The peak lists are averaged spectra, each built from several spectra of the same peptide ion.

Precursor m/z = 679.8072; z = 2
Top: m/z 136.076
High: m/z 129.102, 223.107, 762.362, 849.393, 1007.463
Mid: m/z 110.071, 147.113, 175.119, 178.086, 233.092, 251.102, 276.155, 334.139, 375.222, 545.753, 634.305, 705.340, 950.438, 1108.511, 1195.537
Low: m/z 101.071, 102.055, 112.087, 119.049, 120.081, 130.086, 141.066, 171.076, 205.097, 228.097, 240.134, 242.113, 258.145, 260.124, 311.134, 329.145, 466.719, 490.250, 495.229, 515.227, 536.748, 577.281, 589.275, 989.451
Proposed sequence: YSTGTSGAGSDVEK
Confidence in the match: 0.99
Molecular formula: C55H87N15O25
Share of listed intensity explained: 83%
Order taken from the database: none
Peaks accounted for: y1 147.11, y2 276.16, y3 375.22, y4 490.25, y5 577.28, y6 634.31, y7 705.34, y8 762.36, y9 849.39, y10 950.44, y11 1007.46, y12 1108.51, y13 1195.54, b2 251.10, y1-H2O 129.10, y1-NH3 130.09, y2-H2O 258.15, y10-H2O++ 466.72, y11-H2O 989.45, y11-H2O++ 495.23, y12-H2O++ 545.75, y13-H2O++ 589.28, b2-H2O 233.09, b3-H2O 334.14, a2 223.11, TGT-H2O internal 242.11, TGT internal 260.12, Imm-E 102.06, Imm-Y 136.08

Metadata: The sample under study is from Escherichia coli. Ion dissociation was performed by HCD.